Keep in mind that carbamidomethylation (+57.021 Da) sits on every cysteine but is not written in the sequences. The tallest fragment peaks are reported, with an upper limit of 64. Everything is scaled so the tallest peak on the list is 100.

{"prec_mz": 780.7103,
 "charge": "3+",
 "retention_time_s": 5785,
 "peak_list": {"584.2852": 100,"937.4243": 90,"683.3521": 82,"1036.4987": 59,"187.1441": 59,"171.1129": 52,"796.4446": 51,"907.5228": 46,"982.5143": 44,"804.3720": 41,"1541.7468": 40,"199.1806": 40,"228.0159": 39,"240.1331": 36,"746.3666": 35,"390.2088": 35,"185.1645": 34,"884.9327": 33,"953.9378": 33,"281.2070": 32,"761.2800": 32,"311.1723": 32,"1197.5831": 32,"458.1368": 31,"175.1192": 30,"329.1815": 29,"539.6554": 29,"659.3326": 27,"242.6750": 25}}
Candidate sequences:
- LGVTGGSYGGFM[+15.9949]TNWIVGHTNR - 90%
Modified residues: oxidation on M12
Formula: C103H154N30O31S
Error: -1.1 ppm
Cleavages seen: 8 of 21
Source protein: Acylaminoacyl-peptidase (BATR1942_13940, A0ABM5M0R1)
Taxon: Bacillus atrophaeus
Observed mass: 2339.109 Da
Order not shown by the fragments: L1-G2, V3-G10, F11-N14, G18-H19, T20-N21
What each peak is:
| m/z | ion |
|---|---|
| 171.1129 | b2 |
| 175.1192 | y1 |
| 390.2088 | y3 |
| 584.2852 | y5 |
| 683.3521 | y6 |
| 746.3666 | y12²⁺ |
| 796.4446 | y7 |
| 982.5143 | y8 |

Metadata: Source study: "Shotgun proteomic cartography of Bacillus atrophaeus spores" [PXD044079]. Sample from Bacillus atrophaeus ATCC 9372. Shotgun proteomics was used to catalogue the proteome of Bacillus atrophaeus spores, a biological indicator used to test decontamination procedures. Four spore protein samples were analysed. Sample conditions: strain: ATCC 9372; material: spores; extract: SDS-PAGE single band, trypsin digest. The sample was digested using trypsin. Instrument used: Q Exactive HF.